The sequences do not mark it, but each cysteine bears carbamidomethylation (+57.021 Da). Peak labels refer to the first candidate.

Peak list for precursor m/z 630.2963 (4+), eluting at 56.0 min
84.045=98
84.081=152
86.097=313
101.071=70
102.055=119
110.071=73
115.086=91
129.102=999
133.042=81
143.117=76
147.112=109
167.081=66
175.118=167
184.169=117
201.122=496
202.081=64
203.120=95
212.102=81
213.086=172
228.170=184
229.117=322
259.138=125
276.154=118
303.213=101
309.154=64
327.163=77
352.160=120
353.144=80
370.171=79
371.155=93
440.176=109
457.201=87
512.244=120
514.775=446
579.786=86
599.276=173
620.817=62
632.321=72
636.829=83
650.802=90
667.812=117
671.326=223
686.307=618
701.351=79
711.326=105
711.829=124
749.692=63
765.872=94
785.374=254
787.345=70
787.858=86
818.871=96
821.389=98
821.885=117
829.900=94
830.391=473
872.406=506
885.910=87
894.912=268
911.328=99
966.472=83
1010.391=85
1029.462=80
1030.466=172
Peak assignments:
  175.118 y1
  911.328 y7
  1010.391 y8
  667.812 y11(2+)
  711.326 y12(2+)
  818.871 y14(2+)
  671.326 b6
  327.163 b6-H2O(2+)
  143.117 a2
  84.045 immonium E-H2O
  84.081 immonium K-NH3
  86.097 immonium L/I
  101.071 immonium Q
  102.055 immonium E
  133.042 immonium C(cam)
  711.829 y12(2+)+i
Proposed peptide: GLRPSCPNSQSPVKVEETCGCR (prob. 90%)
Modifications: only the fixed ones
Formula: C100H168N34O36S3
Explained intensity: 20%
Backbone bonds with an ion: 7 of 21
From protein: von Willebrand factor (VWF, P04275)
Organism: Homo sapiens

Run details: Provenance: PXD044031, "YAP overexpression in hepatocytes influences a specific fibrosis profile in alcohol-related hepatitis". The origin of the sample is Homo sapiens. Sample details: material: liver tissue; extract: insoluble fraction (RIPA pellet re-extraction). Digest: trypsin. Instrument and fragmentation method: Q Exactive Plus, HCD.